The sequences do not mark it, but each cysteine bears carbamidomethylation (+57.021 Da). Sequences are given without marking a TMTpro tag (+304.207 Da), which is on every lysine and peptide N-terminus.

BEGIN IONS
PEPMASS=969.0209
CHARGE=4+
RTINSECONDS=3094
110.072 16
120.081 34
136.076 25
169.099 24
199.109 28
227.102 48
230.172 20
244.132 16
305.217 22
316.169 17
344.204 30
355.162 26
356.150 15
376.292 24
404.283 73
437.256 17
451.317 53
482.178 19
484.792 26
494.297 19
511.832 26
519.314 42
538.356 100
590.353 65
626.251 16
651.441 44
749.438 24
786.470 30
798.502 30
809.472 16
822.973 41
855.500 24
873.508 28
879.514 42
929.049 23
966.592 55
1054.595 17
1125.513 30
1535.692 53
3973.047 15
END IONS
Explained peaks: 451.32 is y1, 538.36 is y2, 651.44 is y3, 798.50 is y4, 966.59 is y6, 404.28 is b1, 519.31 is b2, 590.35 is b3, 786.47 is b5, 873.51 is b6, 855.50 is b6-H2O, 376.29 is a1, 169.10 is int. AP, 199.11 is int. PE-CO, 227.10 is int. PE, 316.17 is int. PAF, 355.16 is int. PEQ, 110.07 is immonium H, 120.08 is immonium F, 305.22 is cleaved tag
Peptide: VDAPVSLATGIPCSHPSIPDSFPEQPAFLSK
Estimated confidence: 90%
Modifications: only the fixed ones
Molecular formula: C163[13C]14H276N38[15N]4O52S
Calculated monoisotopic mass: 3872.0316 Da
Mass error: +5.9 ppm
Intensity explained: 61%
Bond coverage: 10 of 30
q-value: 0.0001
Source protein: Reticulon-3 (Rtn3, Q9ES97)
Observed mass: 3872.054 Da
Residues the ladder does not order: P4-V5, L7-Q25, P26-A27

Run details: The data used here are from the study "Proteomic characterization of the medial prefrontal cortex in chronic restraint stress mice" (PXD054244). Species of origin: Mus musculus. Recorded for this sample: material: medial prefrontal cortex. The digest was prepared with trypsin. Source instrument: Orbitrap Fusion Lumos.